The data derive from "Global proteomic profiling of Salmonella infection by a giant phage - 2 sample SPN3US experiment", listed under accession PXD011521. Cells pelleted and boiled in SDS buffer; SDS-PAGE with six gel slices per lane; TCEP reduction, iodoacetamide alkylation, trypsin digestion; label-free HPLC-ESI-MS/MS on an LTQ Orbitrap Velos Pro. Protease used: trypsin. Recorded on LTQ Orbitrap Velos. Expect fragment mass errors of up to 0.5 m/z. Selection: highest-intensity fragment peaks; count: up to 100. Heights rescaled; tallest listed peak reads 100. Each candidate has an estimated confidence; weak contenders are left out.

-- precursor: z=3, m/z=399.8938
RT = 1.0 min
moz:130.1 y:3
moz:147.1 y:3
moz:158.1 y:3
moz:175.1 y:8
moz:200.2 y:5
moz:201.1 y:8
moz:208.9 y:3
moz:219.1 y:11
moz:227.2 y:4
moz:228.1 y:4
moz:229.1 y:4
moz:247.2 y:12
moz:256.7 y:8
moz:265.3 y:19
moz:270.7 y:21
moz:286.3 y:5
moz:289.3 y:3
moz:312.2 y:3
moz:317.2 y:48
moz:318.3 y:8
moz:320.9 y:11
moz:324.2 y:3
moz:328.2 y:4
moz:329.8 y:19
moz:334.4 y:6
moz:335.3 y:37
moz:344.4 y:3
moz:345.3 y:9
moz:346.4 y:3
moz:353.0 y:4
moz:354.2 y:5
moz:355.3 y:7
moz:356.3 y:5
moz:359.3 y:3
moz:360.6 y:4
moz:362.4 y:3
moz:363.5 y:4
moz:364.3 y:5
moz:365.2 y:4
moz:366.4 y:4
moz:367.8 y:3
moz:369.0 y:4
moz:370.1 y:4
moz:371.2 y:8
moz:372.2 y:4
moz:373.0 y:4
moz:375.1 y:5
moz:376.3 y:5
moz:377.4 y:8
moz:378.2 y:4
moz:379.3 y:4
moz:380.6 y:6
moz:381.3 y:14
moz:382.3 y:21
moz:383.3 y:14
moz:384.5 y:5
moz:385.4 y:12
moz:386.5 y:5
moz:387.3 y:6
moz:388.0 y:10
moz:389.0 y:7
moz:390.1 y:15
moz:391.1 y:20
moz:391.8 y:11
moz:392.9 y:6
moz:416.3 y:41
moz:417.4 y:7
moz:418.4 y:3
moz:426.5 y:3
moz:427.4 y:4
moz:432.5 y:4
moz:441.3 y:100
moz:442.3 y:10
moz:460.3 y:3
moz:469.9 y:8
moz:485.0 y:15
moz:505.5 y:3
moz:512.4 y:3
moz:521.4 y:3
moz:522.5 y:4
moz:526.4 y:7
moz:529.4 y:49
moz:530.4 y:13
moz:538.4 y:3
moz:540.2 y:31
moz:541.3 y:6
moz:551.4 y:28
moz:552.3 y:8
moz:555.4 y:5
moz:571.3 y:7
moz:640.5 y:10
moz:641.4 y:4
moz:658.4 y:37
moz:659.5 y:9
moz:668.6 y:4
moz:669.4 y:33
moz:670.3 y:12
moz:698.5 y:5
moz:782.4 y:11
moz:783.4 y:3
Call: [+26.0157]-VGEEVEIVGIK [likely]
Fragment matches:
| m/z | ion |
|---|---|
| 147.1 | y1 |
| 265.3 | y5^2 |
| 270.7 | b5^2 |
| 312.2 | b3 |
| 317.2 | y3 |
| 320.9 | y6-H2O^2 |
| 329.8 | y6^2 |
| 335.3 | b6^2 |
| 391.8 | b7^2 |
| 416.3 | y4 |
| 417.4 | y4 iso1 |
| 441.3 | b8^2 or b4 |
| 529.4 | y5 |
| 530.4 | y5 iso1 |
| 540.2 | b5 |
| 541.3 | b5 iso1 |
| 640.5 | y6-H2O |
| 658.4 | y6 |
| 659.5 | y6 iso1 |
| 669.4 | b6 |
| 670.3 | b6 iso1 |
| 782.4 | b7 |
| 783.4 | b7 iso1 |